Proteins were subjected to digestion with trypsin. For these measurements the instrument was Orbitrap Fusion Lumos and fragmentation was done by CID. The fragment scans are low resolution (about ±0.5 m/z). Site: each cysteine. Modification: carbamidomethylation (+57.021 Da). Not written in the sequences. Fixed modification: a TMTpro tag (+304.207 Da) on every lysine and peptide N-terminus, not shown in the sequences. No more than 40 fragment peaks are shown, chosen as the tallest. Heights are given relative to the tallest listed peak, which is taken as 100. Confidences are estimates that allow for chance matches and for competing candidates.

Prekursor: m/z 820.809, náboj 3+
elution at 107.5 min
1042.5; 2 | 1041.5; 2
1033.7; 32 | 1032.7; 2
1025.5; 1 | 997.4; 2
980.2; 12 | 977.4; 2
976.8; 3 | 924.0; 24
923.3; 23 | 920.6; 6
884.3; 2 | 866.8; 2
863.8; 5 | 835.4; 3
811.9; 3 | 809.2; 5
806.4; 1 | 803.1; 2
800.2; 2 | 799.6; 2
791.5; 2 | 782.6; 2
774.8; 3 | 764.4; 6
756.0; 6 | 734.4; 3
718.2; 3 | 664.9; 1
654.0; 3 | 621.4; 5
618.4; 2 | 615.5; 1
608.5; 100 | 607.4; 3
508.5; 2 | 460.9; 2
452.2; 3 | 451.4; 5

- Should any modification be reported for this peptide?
  No reportable modification.

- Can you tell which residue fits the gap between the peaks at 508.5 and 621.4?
  Measured gap 112.9 versus residue mass 113.1: a match to leucine or isoleucine (L/I).

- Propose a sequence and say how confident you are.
  RFPLYPLDFTDGIIGK
ID confidence: confident
Could also be: none found

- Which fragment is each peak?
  [(451.4, "y1"), (508.5, "y2"), (621.4, "y3"), (608.5, "b2"), (654.0, "b8 2+"), (920.6, "b13 2+")]